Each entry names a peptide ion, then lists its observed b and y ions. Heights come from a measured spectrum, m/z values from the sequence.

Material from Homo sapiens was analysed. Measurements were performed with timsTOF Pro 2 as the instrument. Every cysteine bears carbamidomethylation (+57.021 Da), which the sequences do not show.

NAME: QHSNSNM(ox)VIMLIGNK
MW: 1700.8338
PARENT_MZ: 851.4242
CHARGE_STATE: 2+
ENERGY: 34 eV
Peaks
318.177|49 = y3
431.261|51 = y4
675.386|100 = y6
788.470|54 = y7
815.310|83 = b7
1148.617|32 = y10

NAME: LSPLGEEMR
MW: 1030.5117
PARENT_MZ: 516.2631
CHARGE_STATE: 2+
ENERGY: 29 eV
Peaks
306.159|27 = y2
435.202|24 = y3
564.245|31 = y4
621.266|100 = y5
734.350|53 = y6
831.403|36 = y7
918.435|16 = y8

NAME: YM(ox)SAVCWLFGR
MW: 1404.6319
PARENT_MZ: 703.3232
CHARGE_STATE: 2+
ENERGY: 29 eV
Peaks
232.140|23 = y2
379.209|59 = y3
568.244|75 = b5
678.372|100 = y5
838.403|59 = y6
937.471|75 = y7
1095.540|28 = y9

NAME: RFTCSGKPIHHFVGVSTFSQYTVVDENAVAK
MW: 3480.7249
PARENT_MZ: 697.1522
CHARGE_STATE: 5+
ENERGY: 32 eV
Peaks
304.177|60 = b2
467.732|75 = b8++
502.298|27 = y5
523.280|51 = y10++
604.812|24 = y11++
631.341|48 = y6
661.333|100 = b11++
709.309|55 = b6
746.368|91 = y7
812.912|57 = b14++
836.415|7 = y15++
837.404|13 = b7
845.436|52 = y8
862.446|60 = b15++
905.962|24 = b16++
944.505|49 = y9
957.976|47 = y18++
1030.020|33 = b18++
1045.552|33 = y10
1047.540|35 = b9
1137.565|44 = b20++
1208.616|38 = y11

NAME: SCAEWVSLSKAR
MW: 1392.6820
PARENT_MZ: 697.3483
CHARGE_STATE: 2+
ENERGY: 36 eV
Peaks
248.070|93 = b2
374.251|26 = y3
448.150|77 = b4
574.367|79 = y5
634.229|56 = b5
661.399|88 = y6
733.297|36 = b6
760.468|63 = y7
820.329|67 = b7
933.413|37 = b8
946.547|100 = y8
1020.445|34 = b9
1075.589|92 = y9
1146.627|62 = y10

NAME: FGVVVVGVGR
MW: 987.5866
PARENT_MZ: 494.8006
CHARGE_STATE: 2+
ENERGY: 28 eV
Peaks
205.097|49 = b2
304.166|38 = b3
388.230|46 = y4
403.234|30 = b4
487.299|84 = y5
502.302|38 = b5
586.367|100 = y6
601.371|50 = b6
685.436|53 = y7
784.504|37 = y8
841.525|100 = y9

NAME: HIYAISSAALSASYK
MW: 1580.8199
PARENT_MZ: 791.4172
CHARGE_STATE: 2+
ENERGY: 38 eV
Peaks
251.150|100 = b2
310.176|89 = y2
397.208|59 = y3
414.214|48 = b3
468.245|68 = y4
485.251|31 = b4
555.277|39 = y5
598.335|50 = b5
685.367|63 = b6
739.398|51 = y7
772.399|71 = b7
810.436|7 = y8
843.436|90 = b8
897.468|64 = y9
984.500|56 = y10
1097.584|41 = y11
1114.589|36 = b11
1168.621|44 = y12
1331.684|55 = y13
1444.768|7 = y14

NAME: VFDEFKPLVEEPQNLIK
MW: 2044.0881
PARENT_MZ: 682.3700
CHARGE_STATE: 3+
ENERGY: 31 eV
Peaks
260.197|69 = y2
356.721|98 = y6++
362.171|31 = b3
538.295|57 = b9++
602.816|60 = b10++
615.382|35 = y5
638.282|51 = b5
640.366|53 = y11++
704.414|69 = y12++
712.435|67 = y6
777.948|38 = y13++
779.893|43 = b13++
841.478|34 = y7
842.469|26 = y14++
899.983|100 = y15++
970.520|23 = y8
973.517|48 = y16++
976.514|34 = b8
1069.589|9 = y9
1182.673|33 = y10
1204.625|22 = b10
1279.726|39 = y11